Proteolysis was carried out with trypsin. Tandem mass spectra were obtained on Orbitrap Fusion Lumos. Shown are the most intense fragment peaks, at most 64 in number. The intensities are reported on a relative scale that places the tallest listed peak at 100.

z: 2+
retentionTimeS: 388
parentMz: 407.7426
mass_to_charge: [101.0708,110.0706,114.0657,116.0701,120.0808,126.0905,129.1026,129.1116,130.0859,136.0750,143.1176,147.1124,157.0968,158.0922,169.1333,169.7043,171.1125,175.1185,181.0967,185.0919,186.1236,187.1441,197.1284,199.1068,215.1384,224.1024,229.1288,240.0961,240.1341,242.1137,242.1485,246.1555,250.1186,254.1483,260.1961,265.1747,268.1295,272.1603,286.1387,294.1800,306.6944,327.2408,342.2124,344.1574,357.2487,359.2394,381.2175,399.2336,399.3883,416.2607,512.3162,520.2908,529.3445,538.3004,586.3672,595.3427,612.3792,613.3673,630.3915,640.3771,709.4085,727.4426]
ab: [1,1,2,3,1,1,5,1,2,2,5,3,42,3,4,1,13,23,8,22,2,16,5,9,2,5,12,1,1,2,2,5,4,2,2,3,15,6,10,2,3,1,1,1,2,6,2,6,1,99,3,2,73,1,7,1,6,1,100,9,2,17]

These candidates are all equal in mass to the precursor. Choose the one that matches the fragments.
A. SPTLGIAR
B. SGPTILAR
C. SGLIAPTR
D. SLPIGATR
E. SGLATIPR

Answer: A (SPTLGIAR). Matched b and y ions: 10 for A, 6 for B, 3 for C, 3 for D and 3 for E.

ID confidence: 99%
Fragment matches: 129.1116 immonium R, 143.1176 internal LG-CO, 157.0968 a2, 158.0922 y1-NH3, 171.1125 internal LG, 175.1185 y1, 181.0967 internal PT-H2O, 185.0919 b2, 187.1441 internal TL-CO, 197.1284 internal TL-H2O, 199.1068 internal PT, 215.1384 internal TL, 229.1288 y2-NH3, 242.1485 internal GIA, 246.1555 y2, 254.1483 internal TLG-H2O, 265.1747 y5++, 268.1295 b3-H2O, 272.1603 internal TLG, 286.1387 b3, 306.6944 y6-H2O++, 342.2124 y3-NH3, 359.2394 y3, 416.2607 y4, 512.3162 y5-NH3, 529.3445 y5, 612.3792 y6-H2O, 613.3673 y6-NH3, 630.3915 y6, 727.4426 y7